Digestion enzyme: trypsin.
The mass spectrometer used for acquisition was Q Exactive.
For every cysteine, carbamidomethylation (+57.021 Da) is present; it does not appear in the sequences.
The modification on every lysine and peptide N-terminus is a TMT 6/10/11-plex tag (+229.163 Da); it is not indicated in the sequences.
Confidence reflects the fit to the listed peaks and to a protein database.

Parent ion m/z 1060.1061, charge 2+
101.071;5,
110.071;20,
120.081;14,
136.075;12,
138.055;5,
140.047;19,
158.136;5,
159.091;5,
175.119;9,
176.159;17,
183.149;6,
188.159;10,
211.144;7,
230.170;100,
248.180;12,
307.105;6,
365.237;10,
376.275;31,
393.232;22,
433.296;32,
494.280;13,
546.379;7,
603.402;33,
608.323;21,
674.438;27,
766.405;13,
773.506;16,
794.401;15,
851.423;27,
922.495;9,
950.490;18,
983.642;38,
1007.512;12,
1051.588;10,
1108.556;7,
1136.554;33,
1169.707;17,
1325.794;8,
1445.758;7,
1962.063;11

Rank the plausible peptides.
YTNWGVGEPIVAGIGK - 99%

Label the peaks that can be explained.
136.075 imm. Y; 159.091 imm. W; 183.149 int(PI-CO); 211.144 int(PI); 230.170 intact tag; 365.237 a1; 376.275 y1; 393.232 b1; 433.296 y2; 494.280 b2; 546.379 y3; 603.402 y4; 608.323 b3; 674.438 y5; 766.405 a4; 773.506 y6; 794.401 b4; 851.423 b5; 922.495 a6; 950.490 b6; 983.642 y8; 1007.512 b7; 1051.588 precursor-NH3(2+); 1108.556 a8; 1136.554 b8; 1169.707 y10; 1325.794 y12; 1445.758 b11

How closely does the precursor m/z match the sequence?
By calculation the m/z is 1060.1012, which means an error of +4.6 ppm.

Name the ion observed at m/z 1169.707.
For m/z 1169.707, the assignment is y10: the last 10 residues (GEPIVAGIGK), charge 1+.